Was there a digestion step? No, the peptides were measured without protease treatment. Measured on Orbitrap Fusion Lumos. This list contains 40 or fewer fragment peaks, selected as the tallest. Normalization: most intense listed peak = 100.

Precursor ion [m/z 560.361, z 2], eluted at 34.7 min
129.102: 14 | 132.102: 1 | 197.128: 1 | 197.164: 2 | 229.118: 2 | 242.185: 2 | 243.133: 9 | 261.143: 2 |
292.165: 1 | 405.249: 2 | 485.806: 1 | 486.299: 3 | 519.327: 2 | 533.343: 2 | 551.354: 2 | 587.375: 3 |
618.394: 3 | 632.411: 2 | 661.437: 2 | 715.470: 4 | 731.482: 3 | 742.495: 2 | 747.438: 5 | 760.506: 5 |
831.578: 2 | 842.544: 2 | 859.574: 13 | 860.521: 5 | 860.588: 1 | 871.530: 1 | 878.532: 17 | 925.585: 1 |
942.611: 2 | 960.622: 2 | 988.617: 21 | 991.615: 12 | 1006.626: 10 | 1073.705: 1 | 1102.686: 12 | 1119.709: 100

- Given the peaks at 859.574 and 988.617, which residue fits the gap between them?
  Subtraction gives 129.043, which matches the residue mass of glutamate (E) (129.043).

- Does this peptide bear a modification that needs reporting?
  Negative.

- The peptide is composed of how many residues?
  Its length is 9 residues.

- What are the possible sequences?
  KLYKKVVEL (confident)

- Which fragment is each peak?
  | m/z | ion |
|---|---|
| 132.102 | y1 |
| 242.185 | b2 |
| 243.133 | y2-18 |
| 261.143 | y2 |
| 405.249 | b3 |
| 485.806 | b8-18(2+) |
| 486.299 | b8-17(2+) |
| 519.327 | internal YKKV |
| 533.343 | b4 |
| 551.354 | precursor-18(2+) |
| 587.375 | y5 |
| 661.437 | b5 |
| 715.470 | y6 |
| 742.495 | b6-18 |
| 760.506 | b6 |
| 831.578 | a7 |
| 842.544 | b7-17 |
| 859.574 | b7 |
| 860.521 | y7-18 |
| 878.532 | y7 |
| 960.622 | a8 |
| 988.617 | b8 |
| 991.615 | y8 |
| 1119.709 | precursor |

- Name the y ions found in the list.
  y1, y2, y5, y6, y7 and y8.

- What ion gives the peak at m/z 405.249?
  That peak, m/z 405.249, is b3: the first 3 residues (KLY), charge 1+.